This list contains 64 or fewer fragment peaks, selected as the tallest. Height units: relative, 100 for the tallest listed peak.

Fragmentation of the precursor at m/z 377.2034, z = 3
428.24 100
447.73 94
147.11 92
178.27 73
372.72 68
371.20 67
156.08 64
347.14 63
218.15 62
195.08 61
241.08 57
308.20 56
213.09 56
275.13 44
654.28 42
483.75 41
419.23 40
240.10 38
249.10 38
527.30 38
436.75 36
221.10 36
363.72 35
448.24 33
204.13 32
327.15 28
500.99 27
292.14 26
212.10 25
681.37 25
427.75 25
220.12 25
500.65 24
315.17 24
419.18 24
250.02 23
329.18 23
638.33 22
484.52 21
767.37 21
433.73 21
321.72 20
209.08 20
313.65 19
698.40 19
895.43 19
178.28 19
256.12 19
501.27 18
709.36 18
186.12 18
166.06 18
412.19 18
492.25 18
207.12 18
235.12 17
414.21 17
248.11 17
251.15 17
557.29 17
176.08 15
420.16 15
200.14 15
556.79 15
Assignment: QEQERIQAK
Confidence: near certain
Next best: none in contention
PTMs: none
Theoretical neutral mass: 1128.5887 Da
Bond coverage: 6 of 8
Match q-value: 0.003
Source protein: Partitioning defective 3 homolog (PARD3, Q8TEW0)
Order not fixed by the main ion series: R5-Q7
Fragment assignments: y7-NH3++ 428.24; b7-H2O++ 447.73; y1+ 147.11; y6++ 372.72; p-H2O+++ 371.20; y2+ 218.15; b2-NH3+ 241.08; y5++ 308.20; b5-NH3+ 654.28; b2-H2O+ 240.10; internal QERI 527.30; y7++ 436.75; y6-H2O++ 363.72; b5-H2O++ 327.15; y7-H2O++ 427.75; y3-NH3+ 329.18; b6-NH3+ 767.37; b7-NH3+ 895.43; y8++ 501.27; b8++ 492.25; internal QER 414.21; y2-H2O+ 200.14

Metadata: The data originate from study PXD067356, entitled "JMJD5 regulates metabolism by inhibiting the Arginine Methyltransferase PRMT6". Species listed for the study: Homo sapiens and Mus musculus. PAC digest on HILIC beads (KingFisher) with trypsin; nanoLC on 25 cm Aurora C18 column, 70 min gradient; Orbitrap Fusion Lumos, DIA mode (45 windows). Sample conditions: genotype: JMJD5 wild type. The sample was digested using trypsin. Peptides were fragmented with HCD and the spectra were recorded on Orbitrap Fusion Lumos.